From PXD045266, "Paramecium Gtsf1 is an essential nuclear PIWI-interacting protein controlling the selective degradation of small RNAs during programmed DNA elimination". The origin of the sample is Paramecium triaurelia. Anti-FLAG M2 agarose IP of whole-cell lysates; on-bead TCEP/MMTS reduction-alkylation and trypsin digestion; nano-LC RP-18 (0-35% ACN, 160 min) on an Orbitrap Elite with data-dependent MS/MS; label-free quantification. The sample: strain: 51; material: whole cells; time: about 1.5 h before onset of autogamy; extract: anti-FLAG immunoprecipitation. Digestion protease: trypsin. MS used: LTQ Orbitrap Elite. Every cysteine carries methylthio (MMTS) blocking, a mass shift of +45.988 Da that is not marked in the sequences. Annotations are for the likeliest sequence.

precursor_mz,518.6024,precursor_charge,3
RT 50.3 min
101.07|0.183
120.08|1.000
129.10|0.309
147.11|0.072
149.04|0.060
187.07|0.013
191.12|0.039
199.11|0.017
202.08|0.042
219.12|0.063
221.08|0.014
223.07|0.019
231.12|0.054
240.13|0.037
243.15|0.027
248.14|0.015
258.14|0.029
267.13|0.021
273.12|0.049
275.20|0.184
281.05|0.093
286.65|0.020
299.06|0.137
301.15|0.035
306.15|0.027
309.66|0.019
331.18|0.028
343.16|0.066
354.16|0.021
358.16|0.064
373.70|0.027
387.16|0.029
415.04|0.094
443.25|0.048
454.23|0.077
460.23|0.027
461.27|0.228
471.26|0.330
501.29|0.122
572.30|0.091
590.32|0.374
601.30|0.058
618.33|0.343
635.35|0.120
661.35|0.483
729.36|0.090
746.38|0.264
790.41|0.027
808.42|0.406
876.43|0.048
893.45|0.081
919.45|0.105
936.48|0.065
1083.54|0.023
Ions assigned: y2 +KK 275.20 | y4 +GE 461.27 | y5 +E 590.32 | y6 +A 661.35 | y6++ 331.18 | y7 +F 808.42 | y8 +Q 936.48 | y9 +F 1083.54 | b2 +KN 243.15 | b4 +DL 471.26 | b5 +F 618.33 | b5++ 309.66 | b6 +Q 746.38 | b6++ 373.70 | b7 +F 893.45 | y5-H2O 572.30 | y5-H2O++ 286.65 | y7-H2O 790.41 | y8-NH3 919.45 | y8-NH3++ 460.23 | b4-NH3 454.23 | b5-NH3 601.30 | b6-NH3 729.36 | b7-NH3 876.43 | internal-EG 187.07 | internal-NDL 343.16 | immonium Q 101.07 | immonium F 120.08
Best hit: KNDLFQFAEGEKK (high, 99%)
Modifications: none
Monoisotopic mass: 1552.7886 Da
Precursor mass error: -2.0 ppm
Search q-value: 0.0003
Source protein: Uncharacterized protein (POCTA_138.1.T0090058, A0A8S1SCR8)
Measured neutral mass: 1552.785 Da
Order not fixed by the main ion series: K1-N2, D3-L4, G10-E11